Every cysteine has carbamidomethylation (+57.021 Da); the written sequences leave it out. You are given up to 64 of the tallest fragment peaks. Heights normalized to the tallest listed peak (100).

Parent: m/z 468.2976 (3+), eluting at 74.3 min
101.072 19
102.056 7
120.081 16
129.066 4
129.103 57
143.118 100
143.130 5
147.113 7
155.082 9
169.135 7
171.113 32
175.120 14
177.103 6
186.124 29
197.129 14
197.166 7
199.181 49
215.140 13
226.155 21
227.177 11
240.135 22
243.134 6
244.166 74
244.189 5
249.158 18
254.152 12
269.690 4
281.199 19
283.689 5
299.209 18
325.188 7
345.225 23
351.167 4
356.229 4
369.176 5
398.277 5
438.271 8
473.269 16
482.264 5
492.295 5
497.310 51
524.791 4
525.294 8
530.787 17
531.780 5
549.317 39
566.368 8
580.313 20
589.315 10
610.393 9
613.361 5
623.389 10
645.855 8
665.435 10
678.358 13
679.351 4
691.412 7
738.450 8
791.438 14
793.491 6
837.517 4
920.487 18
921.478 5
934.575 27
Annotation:
  147.113 y1 +K
  244.166 y2 +P
  497.310 y5 +PGV
  249.158 y5++
  610.393 y6 +L
  738.450 y7 +Q
  837.517 y8 +V
  934.575 y9 +P
  171.113 b2 +AV
  356.229 b4 +GK
  566.368 b6 +LP
  283.689 b6++
  665.435 b7 +V
  793.491 b8 +Q
  129.103 y1-H2O
  226.155 b5-H2O++
  143.118 a2
  254.152 int. PGV
  299.209 int. GKL
  325.188 int. PVQ
  398.277 int. VGKL
  438.271 int. LPVQ
  101.072 imm(Q)
Best match: AVGKLPVQLPGVPK (prob. 99%)
Modified residues: none
Molecular formula: C66H115N17O16
Monoisotopic mass: 1401.8708 Da
Precursor error: +0.1 ppm
Intensity explained: 51%
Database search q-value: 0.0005
Neutral mass: 1401.871 Da

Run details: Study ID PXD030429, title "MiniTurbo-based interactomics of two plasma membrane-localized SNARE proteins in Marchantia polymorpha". organism=Marchantia polymorpha. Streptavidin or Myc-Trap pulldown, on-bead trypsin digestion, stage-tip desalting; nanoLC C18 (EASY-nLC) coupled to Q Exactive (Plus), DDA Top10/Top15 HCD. Enzymatic digestion was performed using trypsin. Instrument and fragmentation method: Q Exactive, HCD.